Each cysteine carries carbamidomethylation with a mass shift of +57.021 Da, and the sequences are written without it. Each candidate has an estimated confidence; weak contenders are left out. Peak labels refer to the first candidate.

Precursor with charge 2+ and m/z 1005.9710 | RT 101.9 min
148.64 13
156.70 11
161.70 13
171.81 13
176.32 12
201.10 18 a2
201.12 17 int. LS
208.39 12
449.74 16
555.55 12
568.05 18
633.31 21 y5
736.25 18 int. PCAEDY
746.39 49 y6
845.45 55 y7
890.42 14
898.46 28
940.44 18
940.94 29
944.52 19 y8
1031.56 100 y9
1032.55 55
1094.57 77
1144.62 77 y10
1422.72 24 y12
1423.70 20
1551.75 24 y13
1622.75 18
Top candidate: MPCAEDYLSVVLNQLCV
Confidence: 99%
Could also be: none
Formula: C86H139N21O28S3
Mass error: +0.7 ppm
Intensity explained: 53%
Observed mass: 2009.927 Da
Specificity: one end was not made by the enzyme
Stretches of unproven order: M1-A4, D6-Y7, N13-V17

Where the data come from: Taxonomy: Homo sapiens. Sample conditions: material: tracheal aspirate; clinical group: intubated premature infant with lung injury. The proteins underwent trypsin digestion. How were the spectra acquired? On Q Exactive, using HCD.